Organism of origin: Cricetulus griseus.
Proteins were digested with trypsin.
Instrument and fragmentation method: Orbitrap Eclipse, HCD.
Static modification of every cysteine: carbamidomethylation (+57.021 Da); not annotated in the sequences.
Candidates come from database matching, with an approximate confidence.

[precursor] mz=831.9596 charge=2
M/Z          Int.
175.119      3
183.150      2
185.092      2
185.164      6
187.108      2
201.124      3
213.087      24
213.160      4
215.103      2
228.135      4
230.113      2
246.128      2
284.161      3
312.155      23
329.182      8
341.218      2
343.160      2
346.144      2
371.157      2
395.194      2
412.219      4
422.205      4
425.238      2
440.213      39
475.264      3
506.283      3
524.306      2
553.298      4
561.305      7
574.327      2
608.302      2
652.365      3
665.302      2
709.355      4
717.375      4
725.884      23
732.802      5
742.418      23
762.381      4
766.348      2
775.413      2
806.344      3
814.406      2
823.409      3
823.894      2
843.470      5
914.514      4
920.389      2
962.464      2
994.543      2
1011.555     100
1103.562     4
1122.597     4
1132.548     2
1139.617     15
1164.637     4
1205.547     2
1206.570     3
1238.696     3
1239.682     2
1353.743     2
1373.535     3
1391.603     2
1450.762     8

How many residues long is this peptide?
Number of residues: 16.

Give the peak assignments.
y1 175.119; internal PD-CO 185.092; a2 185.164; internal VS 187.108; internal PD 213.087; b2 213.160; internal DV 215.103; internal VQ 228.135; internal VPD 312.155; internal DVQ 343.160; b4 425.238; internal PDVQ 440.213; y4 475.264; y10^2 506.283; b5 524.306; y11-H2O^2 561.305; y5 574.327; internal PDVQPA 608.302; b6 652.365; y14-NH3^2 717.375; y14^2 725.884; y7 742.418; y15^2 775.413; y8 843.470; y9 914.514; y10-NH3 994.543; y10 1011.555; y11-NH3 1122.597; y11 1139.617; y12 1238.696; y14 1450.762

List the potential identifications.
LVPDVQPATPAVSNVR - 99%

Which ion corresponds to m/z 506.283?
m/z 506.283 is labelled y10^2, which refers to the last 10 residues (PATPAVSNVR), charge 2+.

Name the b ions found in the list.
b2, b4, b5 and b6.

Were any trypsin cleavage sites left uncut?
Zero missed sites.